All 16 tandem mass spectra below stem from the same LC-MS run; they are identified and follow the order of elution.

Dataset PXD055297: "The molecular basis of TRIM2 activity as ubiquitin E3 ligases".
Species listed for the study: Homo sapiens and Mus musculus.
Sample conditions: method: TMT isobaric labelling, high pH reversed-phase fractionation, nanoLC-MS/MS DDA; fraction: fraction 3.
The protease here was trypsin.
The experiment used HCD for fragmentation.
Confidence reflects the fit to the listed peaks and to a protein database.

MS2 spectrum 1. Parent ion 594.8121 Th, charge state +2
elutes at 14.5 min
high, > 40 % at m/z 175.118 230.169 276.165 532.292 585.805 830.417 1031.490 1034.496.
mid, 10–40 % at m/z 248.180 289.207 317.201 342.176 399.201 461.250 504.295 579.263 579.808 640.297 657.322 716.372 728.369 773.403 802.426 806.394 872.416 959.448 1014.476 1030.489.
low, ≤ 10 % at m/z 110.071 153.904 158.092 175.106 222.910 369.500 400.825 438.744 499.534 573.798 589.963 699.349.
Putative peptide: [TMT6plex]-SGSAPSGGPSR, probability 99%
Modifications: a TMT 6/10/11-plex tag on the N-terminus
Monoisotopic mass: 1187.6098 Da
Protein's organism: Mus musculus
Order not fixed by the main ion series: G2-S3, P5-S6, P9-S10
Peak annotations:
175.118  y1 +R
657.322  y7
728.369  y8 +A
872.416  y10 +GS
317.201  b1 +[TMT6plex]-S
461.250  b3 +GS
532.292  b4 +A
716.372  b6 +PS
773.403  b7 +G
830.417  b8 +G
158.092  y1-NH3
342.176  y3-NH3
399.201  y4-NH3
640.297  y7-NH3
289.207  a1
504.295  a4
802.426  a8
585.805  prec-H2O++
230.169  intact tag

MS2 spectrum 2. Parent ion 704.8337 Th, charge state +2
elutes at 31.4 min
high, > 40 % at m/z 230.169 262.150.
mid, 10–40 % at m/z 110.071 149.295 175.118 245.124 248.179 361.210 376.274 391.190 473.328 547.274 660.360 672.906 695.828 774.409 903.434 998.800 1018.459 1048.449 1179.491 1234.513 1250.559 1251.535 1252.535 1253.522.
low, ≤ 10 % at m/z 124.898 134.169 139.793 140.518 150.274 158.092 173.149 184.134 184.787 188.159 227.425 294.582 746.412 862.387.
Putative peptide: [TMT6plex]-MGELNEDESR, probability 99%
Modifications: a TMT 6/10/11-plex tag on the N-terminus
Monoisotopic mass: 1407.6503 Da
Protein's organism: Mus musculus
Order not fixed by the main ion series: G2-E3
Peak annotations:
175.118  y1 +R
262.150  y2 +S
391.190  y3 +E
862.387  y7
1048.449  y9 +GE
361.210  b1 +[TMT6plex]-M
547.274  b3 +GE
660.360  b4 +L
774.409  b5 +N
903.434  b6 +E
1018.459  b7 +D
158.092  y1-NH3
245.124  y2-NH3
695.828  prec-H2O++
230.169  intact tag

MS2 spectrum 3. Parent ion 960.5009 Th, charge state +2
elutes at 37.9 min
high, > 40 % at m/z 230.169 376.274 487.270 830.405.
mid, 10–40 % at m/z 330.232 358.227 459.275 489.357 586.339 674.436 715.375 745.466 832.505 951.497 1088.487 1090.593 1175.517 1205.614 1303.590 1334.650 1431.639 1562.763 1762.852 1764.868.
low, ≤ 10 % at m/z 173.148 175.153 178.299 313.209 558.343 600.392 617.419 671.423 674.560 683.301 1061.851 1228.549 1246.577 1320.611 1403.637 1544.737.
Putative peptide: [TMT6plex]-QEVEDEESAGQLK[TMT6plex], probability 99%
Modifications: a TMT 6/10/11-plex tag on the N-terminus and a TMT 6/10/11-plex tag on K13
Monoisotopic mass: 1918.9889 Da
Protein's organism: Mus musculus
Order not fixed by the main ion series: none
Peak annotations:
376.274  y1 +K[TMT6plex]
489.357  y2 +L
617.419  y3 +Q
674.436  y4 +G
745.466  y5 +A
832.505  y6 +S
1090.593  y8 +EE
1205.614  y9 +D
1334.650  y10 +E
1562.763  y12 +EV
358.227  b1 +[TMT6plex]-Q
487.270  b2 +E
586.339  b3 +V
715.375  b4 +E
830.405  b5 +D
1088.487  b7 +EE
1175.517  b8 +S
1303.590  b10 +AG
1431.639  b11 +Q
1544.737  b12 +L
600.392  y3-NH3
1228.549  b9-H2O
330.232  a1
459.275  a2
558.343  a3
1403.637  a11
951.497  prec-H2O++
230.169  intact tag

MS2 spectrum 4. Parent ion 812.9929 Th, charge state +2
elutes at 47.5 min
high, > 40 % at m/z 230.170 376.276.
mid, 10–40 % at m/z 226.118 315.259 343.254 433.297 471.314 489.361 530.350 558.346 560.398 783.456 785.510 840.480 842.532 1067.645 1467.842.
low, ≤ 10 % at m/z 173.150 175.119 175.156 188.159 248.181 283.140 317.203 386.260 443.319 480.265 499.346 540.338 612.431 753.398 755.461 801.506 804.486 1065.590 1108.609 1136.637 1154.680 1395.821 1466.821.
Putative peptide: [TMT6plex]-LQSPQGPQALK[TMT6plex], probability 99%
Modifications: a TMT 6/10/11-plex tag on the N-terminus and a TMT 6/10/11-plex tag on K11
Monoisotopic mass: 1623.9714 Da
Protein's organism: Mus musculus
Order not fixed by the main ion series: P4-Q5, P7-Q8
Peak annotations:
376.276  y1 +K[TMT6plex]
489.361  y2 +L
560.398  y3 +A
785.510  y5 +PQ
842.532  y6 +G
1067.645  y8 +PQ
1154.680  y9 +S
343.254  b1 +[TMT6plex]-L
471.314  b2 +Q
558.346  b3 +S
783.456  b5 +PQ
840.480  b6 +G
1065.590  b8 +PQ
1136.637  b9 +A
540.338  b3-H2O
315.259  a1
443.319  a2
530.350  a3
755.461  a5
804.486  prec-NH3++
226.118  PQ internal
283.140  PQG internal
230.170  intact tag

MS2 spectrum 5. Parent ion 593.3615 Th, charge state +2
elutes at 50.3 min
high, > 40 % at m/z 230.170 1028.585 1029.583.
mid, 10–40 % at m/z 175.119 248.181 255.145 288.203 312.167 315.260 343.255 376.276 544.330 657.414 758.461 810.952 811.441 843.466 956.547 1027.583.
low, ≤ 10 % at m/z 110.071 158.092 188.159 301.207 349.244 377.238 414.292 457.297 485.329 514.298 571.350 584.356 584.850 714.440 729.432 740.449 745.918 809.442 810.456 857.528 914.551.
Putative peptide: [TMT6plex]-LNSLTVGPR, probability 99%
Modifications: a TMT 6/10/11-plex tag on the N-terminus
Monoisotopic mass: 1184.7080 Da
Protein's organism: Bos taurus
Order not fixed by the main ion series: none
Peak annotations:
175.119  y1 +R
729.432  y7
843.466  y8 +N
343.255  b1 +[TMT6plex]-L
457.297  b2 +N
544.330  b3 +S
657.414  b4 +L
758.461  b5 +T
857.528  b6 +V
914.551  b7 +G
158.092  y1-NH3
255.145  y2-NH3
312.167  y3-NH3
740.449  b5-H2O
315.260  a1
584.356  prec-H2O++
584.850  prec-NH3++
230.170  intact tag

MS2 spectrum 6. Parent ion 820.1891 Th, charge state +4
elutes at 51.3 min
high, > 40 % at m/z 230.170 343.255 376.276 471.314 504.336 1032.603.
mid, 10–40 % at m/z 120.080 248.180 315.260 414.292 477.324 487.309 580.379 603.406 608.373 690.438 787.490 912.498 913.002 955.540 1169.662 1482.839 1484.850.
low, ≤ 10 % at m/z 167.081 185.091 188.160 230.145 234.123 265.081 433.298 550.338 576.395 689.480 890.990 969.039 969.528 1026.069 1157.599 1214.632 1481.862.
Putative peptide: [TMT6plex]-LAPASTM[Oxidation]ASQRPVSSTGINFDNPSVQK[TMT6plex], probability 90%
Modifications: a TMT 6/10/11-plex tag on the N-terminus, oxidation on M7 and a TMT 6/10/11-plex tag on K27
Monoisotopic mass: 3276.7178 Da
Protein's organism: Mus musculus
Order not fixed by the main ion series: P3-N22
Peak annotations:
376.276  y1 +K[TMT6plex]
504.336  y2 +Q
603.406  y3 +V
690.438  y4 +S
787.490  y5 +P
343.255  b1 +[TMT6plex]-L
414.292  b2 +A
487.309  y2-NH3
315.260  a1
120.080  F immonium
230.170  intact tag

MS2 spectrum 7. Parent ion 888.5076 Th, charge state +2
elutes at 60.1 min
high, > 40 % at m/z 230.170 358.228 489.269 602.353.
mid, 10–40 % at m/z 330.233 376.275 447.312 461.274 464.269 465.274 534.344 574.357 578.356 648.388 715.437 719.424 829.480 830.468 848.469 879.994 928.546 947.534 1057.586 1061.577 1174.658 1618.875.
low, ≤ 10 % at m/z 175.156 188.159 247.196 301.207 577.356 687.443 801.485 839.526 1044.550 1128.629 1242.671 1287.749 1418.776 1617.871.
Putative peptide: [TMT6plex]-QMLLNVEANSAK[TMT6plex], probability 99%
Modifications: a TMT 6/10/11-plex tag on the N-terminus and a TMT 6/10/11-plex tag on K12
Monoisotopic mass: 1775.0017 Da
Order not fixed by the main ion series: none
Peak annotations:
376.275  y1 +K[TMT6plex]
447.312  y2 +A
534.344  y3 +S
648.388  y4 +N
719.424  y5 +A
848.469  y6 +E
947.534  y7 +V
1061.577  y8 +N
1174.658  y9 +L
1287.749  y10 +L
1418.776  y11 +M
358.228  b1 +[TMT6plex]-Q
489.269  b2 +M
602.353  b3 +L
715.437  b4 +L
829.480  b5 +N
928.546  b6 +V
1057.586  b7 +E
1128.629  b8 +A
1242.671  b9 +N
1044.550  y8-NH3
330.233  a1
461.274  a2
574.357  a3
687.443  a4
801.485  a5
879.994  prec-NH3++
230.170  intact tag

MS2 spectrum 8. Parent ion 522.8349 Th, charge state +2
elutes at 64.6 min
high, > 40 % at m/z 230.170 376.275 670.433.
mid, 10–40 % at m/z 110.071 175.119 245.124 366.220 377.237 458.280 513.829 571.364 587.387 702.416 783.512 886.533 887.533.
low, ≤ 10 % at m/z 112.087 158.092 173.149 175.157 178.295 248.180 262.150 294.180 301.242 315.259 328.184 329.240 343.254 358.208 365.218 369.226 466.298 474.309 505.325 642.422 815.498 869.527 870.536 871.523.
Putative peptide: [TMT6plex]-LDLVISR, probability 95%
Modifications: a TMT 6/10/11-plex tag on the N-terminus
Monoisotopic mass: 1043.6542 Da
Order not fixed by the main ion series: none
Peak annotations:
175.119  y1 +R
262.150  y2 +S
587.387  y5 +LVI
702.416  y6 +D
343.254  b1 +[TMT6plex]-L
458.280  b2 +D
571.364  b3 +L
670.433  b4 +V
783.512  b5 +I
158.092  y1-NH3
245.124  y2-NH3
358.208  y3-NH3
315.259  a1
513.829  prec-H2O++
328.184  DLV internal
112.087  R-NH3 immonium
230.170  intact tag

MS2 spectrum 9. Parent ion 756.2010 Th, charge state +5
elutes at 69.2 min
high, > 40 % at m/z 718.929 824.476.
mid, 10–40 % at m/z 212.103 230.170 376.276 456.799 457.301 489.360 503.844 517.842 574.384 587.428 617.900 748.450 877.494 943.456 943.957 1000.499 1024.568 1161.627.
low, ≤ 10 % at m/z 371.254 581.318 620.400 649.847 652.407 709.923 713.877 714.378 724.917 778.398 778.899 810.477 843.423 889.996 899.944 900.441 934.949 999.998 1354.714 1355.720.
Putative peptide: [TMT6plex]-K[TMT6plex]PGPPVLSSDPNMLSNEEAGHHFEQMLK[TMT6plex], probability 99%
Modifications: a TMT 6/10/11-plex tag on the N-terminus, a TMT 6/10/11-plex tag on K1 and a TMT 6/10/11-plex tag on K28
Monoisotopic mass: 3775.9634 Da
Order not fixed by the main ion series: P2-G3, P4-V6, S9-D10, P11-N12, N16-E17, E24-Q25
Peak annotations:
376.276  y1 +K[TMT6plex]
489.360  y2 +L
620.400  y3 +M
877.494  y5 +EQ
1024.568  y6 +F
1161.627  y7 +H
581.318  y7++
649.847  y8++ +H
1355.720  y9 +G
713.877  y10++ +A
778.398  y11++ +E
899.944  y13++ +NE
943.456  y14++ +S
999.998  y15++ +L
587.428  b1 +[TMT6plex]-K[TMT6plex]
371.254  b3++ +PG
517.842  b6++ +PPV
574.384  b7++ +L
617.900  b8++ +S
718.929  b10++ +SD
824.476  b12++ +PN
889.996  b13++ +M
934.949  y14-NH3++
652.407  b9-H2O++
709.923  b10-H2O++
212.103  PN internal
230.170  intact tag
714.378  y10++ isotope
778.899  y11++ isotope
900.441  y13++ isotope
943.957  y14++ isotope
1000.499  y15++ isotope

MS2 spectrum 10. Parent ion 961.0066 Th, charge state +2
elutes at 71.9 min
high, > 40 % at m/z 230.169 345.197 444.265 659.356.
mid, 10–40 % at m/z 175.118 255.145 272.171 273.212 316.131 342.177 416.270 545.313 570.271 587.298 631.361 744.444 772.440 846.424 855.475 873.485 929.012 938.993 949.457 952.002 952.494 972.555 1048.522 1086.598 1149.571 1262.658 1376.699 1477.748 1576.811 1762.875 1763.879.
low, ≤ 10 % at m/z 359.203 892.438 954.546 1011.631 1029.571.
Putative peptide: [TMT6plex]-DVTNLTVGGFTPMSPR, probability 99%
Modifications: a TMT 6/10/11-plex tag on the N-terminus
Monoisotopic mass: 1919.9978 Da
Protein's organism: Mus musculus
Order not fixed by the main ion series: F10-T11, P12-M13
Peak annotations:
175.118  y1 +R
272.171  y2 +P
359.203  y3 +S
587.298  y5 +PM
892.438  y8 +GFT
949.457  y9 +G
1048.522  y10 +V
1149.571  y11 +T
1262.658  y12 +L
1376.699  y13 +N
1477.748  y14 +T
1576.811  y15 +V
345.197  b1 +[TMT6plex]-D
444.265  b2 +V
545.313  b3 +T
659.356  b4 +N
772.440  b5 +L
873.485  b6 +T
972.555  b7 +V
1029.571  b8 +G
1086.598  b9 +G
255.145  y2-NH3
342.177  y3-NH3
570.271  y5-NH3
855.475  b6-H2O
954.546  b7-H2O
416.270  a2
631.361  a4
744.444  a5
952.002  prec-H2O++
952.494  prec-NH3++
316.131  PMS internal
230.169  intact tag

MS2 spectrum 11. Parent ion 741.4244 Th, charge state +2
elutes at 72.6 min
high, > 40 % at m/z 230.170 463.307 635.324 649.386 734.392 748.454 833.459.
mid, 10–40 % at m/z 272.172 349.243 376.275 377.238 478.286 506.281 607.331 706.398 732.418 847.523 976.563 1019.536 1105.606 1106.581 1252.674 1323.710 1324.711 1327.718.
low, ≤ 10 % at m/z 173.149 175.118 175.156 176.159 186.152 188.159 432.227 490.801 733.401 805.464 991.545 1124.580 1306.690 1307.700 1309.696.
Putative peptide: [TMT6plex]-FEEVVWSK[TMT6plex], probability 99%
Modifications: a TMT 6/10/11-plex tag on the N-terminus and a TMT 6/10/11-plex tag on K8
Monoisotopic mass: 1480.8332 Da
Order not fixed by the main ion series: none
Peak annotations:
376.275  y1 +K[TMT6plex]
463.307  y2 +S
649.386  y3 +W
748.454  y4 +V
847.523  y5 +V
976.563  y6 +E
1105.606  y7 +E
377.238  b1 +[TMT6plex]-F
506.281  b2 +E
635.324  b3 +E
734.392  b4 +V
833.459  b5 +V
1019.536  b6 +W
1106.581  b7 +S
349.243  a1
478.286  a2
607.331  a3
706.398  a4
805.464  a5
991.545  a6
732.418  prec-H2O++
230.170  intact tag

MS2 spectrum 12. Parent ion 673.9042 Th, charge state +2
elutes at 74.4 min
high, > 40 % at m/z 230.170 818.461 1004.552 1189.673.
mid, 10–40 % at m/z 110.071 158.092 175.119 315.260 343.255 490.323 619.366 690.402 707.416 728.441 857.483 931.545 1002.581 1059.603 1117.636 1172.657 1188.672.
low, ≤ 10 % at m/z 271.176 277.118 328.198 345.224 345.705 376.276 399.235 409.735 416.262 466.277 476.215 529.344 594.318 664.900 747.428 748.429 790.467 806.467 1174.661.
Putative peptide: [TMT6plex]-IFEAQIAGLR, probability 99%
Modifications: a TMT 6/10/11-plex tag on the N-terminus
Monoisotopic mass: 1345.7921 Da
Order not fixed by the main ion series: none
Peak annotations:
175.119  y1 +R
345.224  y3 +GL
416.262  y4 +A
529.344  y5 +I
728.441  y7 +AQ
857.483  y8 +E
1004.552  y9 +F
343.255  b1 +[TMT6plex]-I
490.323  b2 +F
619.366  b3 +E
690.402  b4 +A
818.461  b5 +Q
931.545  b6 +I
1002.581  b7 +A
1059.603  b8 +G
158.092  y1-NH3
271.176  y2-NH3
328.198  y3-NH3
399.235  y4-NH3
315.260  a1
790.467  a5
664.900  prec-H2O++
277.118  FE internal
476.215  FEAQ internal
230.170  intact tag

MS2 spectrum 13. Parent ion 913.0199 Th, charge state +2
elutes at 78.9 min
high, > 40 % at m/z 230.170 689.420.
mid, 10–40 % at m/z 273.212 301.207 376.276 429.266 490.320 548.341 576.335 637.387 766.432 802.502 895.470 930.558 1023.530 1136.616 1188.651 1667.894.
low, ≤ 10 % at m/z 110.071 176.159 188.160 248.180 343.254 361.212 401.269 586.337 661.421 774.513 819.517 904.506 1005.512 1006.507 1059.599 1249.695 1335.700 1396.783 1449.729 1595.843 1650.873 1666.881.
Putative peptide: [TMT6plex]-AQFLIQEEFNK[TMT6plex], probability 99%
Modifications: a TMT 6/10/11-plex tag on the N-terminus and a TMT 6/10/11-plex tag on K11
Monoisotopic mass: 1824.0187 Da
Order not fixed by the main ion series: none
Peak annotations:
376.276  y1 +K[TMT6plex]
490.320  y2 +N
637.387  y3 +F
766.432  y4 +E
895.470  y5 +E
1023.530  y6 +Q
1136.616  y7 +I
1249.695  y8 +L
1396.783  y9 +F
301.207  b1 +[TMT6plex]-A
429.266  b2 +Q
576.335  b3 +F
689.420  b4 +L
802.502  b5 +I
930.558  b6 +Q
1059.599  b7 +E
1188.651  b8 +E
1335.700  b9 +F
1005.512  y6-H2O
1006.507  y6-NH3
273.212  a1
401.269  a2
548.341  a3
661.421  a4
774.513  a5
904.506  prec-NH3++
230.170  intact tag

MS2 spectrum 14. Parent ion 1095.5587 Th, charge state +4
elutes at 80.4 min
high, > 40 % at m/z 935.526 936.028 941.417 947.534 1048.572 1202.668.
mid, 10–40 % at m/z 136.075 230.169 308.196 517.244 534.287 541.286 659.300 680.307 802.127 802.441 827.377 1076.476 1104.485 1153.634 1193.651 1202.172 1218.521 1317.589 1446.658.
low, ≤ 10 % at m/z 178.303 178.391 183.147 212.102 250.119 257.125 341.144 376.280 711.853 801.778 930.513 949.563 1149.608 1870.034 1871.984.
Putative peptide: [TMT6plex]-GDDYFNYNVQQTSTNPPLPEPGYFTK[TMT6plex]PPLVAHASR, probability 90%
Modifications: a TMT 6/10/11-plex tag on the N-terminus and a TMT 6/10/11-plex tag on K26
Monoisotopic mass: 4378.2064 Da
Protein's organism: Mus musculus
Order not fixed by the main ion series: G1-D3, Q10-N15, P17-L18, P19-E20, P21-K26, P27-V30, A31-R35
Peak annotations:
541.286  y5
947.534  y9
1870.034  y15
935.526  y15++
1048.572  y17++ +PE
1153.634  y19++ +PL
1202.172  y20++ +P
801.778  y20+++
517.244  b3 +[TMT6plex]-GDD
680.307  b4 +Y
827.377  b5 +F
941.417  b6 +N
1104.485  b7 +Y
1218.521  b8 +N
1317.589  b9 +V
930.513  y9-NH3
1193.651  y20-NH3++
212.102  NP internal
257.125  QQ internal
308.196  PPL internal
534.287  PPLPE internal
136.075  Y immonium
230.169  intact tag
936.028  y15++ isotope
1202.668  y20++ isotope

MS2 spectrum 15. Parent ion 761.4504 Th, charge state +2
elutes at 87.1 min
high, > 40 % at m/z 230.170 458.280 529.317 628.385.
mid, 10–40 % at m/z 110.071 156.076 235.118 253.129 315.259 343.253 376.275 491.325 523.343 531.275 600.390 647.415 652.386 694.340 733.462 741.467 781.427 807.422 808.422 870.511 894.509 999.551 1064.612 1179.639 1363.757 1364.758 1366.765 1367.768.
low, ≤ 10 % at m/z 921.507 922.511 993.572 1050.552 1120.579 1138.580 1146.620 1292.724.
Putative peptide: [TMT6plex]-LDAVLEEFK[TMT6plex], probability 99%
Modifications: a TMT 6/10/11-plex tag on the N-terminus and a TMT 6/10/11-plex tag on K9
Monoisotopic mass: 1520.8856 Da
Order not fixed by the main ion series: none
Peak annotations:
376.275  y1 +K[TMT6plex]
523.343  y2 +F
652.386  y3 +E
781.427  y4 +E
894.509  y5 +L
993.572  y6 +V
1064.612  y7 +A
1179.639  y8 +D
343.253  b1 +[TMT6plex]-L
458.280  b2 +D
529.317  b3 +A
628.385  b4 +V
741.467  b5 +L
870.511  b6 +E
999.551  b7 +E
1146.620  b8 +F
315.259  a1
600.390  a4
230.170  intact tag

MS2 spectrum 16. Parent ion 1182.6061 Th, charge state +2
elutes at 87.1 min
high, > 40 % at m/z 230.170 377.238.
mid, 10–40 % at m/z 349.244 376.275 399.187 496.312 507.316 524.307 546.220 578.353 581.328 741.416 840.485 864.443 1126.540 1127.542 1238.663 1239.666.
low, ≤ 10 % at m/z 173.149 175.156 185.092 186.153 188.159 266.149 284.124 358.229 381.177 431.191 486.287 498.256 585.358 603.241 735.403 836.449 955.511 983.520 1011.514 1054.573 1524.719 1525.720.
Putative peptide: [TMT6plex]-FFGPGEFDPSVDVYAMK[TMT6plex], probability 99%
Modifications: a TMT 6/10/11-plex tag on the N-terminus and a TMT 6/10/11-plex tag on K17
Monoisotopic mass: 2363.1914 Da
Order not fixed by the main ion series: P4-G5, P9-S10
Peak annotations:
376.275  y1 +K[TMT6plex]
507.316  y2 +M
578.353  y3 +A
741.416  y4 +Y
840.485  y5 +V
955.511  y6 +D
1054.573  y7 +V
1238.663  y9 +PS
377.238  b1 +[TMT6plex]-F
524.307  b2 +F
581.328  b3 +G
735.403  b5 +PG
864.443  b6 +E
1011.514  b7 +F
1126.540  b8 +D
1524.719  b12
349.244  a1
496.312  a2
836.449  a6
983.520  a7
185.092  PS internal
284.124  PGE internal
399.187  DPSV internal
431.191  PGEF internal
498.256  PSVDV internal
546.220  PGEFD internal
230.170  intact tag
1127.542  b8 isotope
1239.666  y9 isotope